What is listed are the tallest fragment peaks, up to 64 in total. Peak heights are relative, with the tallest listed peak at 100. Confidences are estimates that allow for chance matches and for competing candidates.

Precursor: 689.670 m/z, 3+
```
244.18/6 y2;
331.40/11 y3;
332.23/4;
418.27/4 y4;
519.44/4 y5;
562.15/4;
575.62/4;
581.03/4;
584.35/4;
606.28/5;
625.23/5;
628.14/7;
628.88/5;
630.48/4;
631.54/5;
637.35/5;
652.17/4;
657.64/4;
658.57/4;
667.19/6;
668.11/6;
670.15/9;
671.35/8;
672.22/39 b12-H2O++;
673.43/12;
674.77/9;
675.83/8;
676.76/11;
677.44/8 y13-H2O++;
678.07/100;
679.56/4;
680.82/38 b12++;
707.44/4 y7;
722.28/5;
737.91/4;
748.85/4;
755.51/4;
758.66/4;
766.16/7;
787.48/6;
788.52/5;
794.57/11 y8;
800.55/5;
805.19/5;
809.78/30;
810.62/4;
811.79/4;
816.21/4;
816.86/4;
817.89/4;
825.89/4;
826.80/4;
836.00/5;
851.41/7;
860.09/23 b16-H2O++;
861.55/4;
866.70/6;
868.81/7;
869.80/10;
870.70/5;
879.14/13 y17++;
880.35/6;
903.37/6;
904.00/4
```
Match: FYSPSNSYITLSTSTSSPK
Posterior probability: 0.90
Elemental formula: C92H139N21O33 | Theoretical neutral mass: 2065.9844 Da | Bonds covered: 7 of 18 | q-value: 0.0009 | Precursor neutral mass: 2065.988 Da

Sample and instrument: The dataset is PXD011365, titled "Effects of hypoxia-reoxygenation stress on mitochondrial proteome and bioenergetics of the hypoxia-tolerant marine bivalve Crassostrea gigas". Derived from Magallana gigas. Sample conditions: material: gill mitochondria. Peptides were produced with trypsin as the protease. Precursor fragmentation: CID. Fragment masses are of low resolution, good to about 0.5 m/z.